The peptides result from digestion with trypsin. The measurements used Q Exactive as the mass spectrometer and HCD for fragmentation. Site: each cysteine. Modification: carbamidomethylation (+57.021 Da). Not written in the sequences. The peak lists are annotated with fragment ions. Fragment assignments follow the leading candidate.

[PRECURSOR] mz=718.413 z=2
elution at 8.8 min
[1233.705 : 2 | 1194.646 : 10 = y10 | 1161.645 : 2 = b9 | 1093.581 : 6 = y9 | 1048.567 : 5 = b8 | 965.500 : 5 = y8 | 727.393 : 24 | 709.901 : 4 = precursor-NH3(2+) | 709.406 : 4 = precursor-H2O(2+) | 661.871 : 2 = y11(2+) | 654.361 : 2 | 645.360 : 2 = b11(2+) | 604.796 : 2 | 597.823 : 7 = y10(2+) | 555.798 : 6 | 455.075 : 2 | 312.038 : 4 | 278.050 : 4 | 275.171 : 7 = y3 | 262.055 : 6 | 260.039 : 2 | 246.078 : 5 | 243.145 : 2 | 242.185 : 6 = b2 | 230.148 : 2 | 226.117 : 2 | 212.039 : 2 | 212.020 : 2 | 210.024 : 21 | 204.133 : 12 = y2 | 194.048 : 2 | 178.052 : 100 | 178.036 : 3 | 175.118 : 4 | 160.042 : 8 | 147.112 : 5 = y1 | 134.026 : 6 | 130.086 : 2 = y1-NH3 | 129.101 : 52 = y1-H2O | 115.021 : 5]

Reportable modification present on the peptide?
Negative.

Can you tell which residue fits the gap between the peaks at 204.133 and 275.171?
That is a gap of 71.038, so it matches alanine (A) (residue mass 71.037).

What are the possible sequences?
LKTKYREEIAGK, probability 99%

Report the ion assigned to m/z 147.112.
m/z 147.112 corresponds to y1, i.e. the last residue (K), charge 1+.

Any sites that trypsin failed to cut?
Missed sites: 3, after K2, K4 and R6.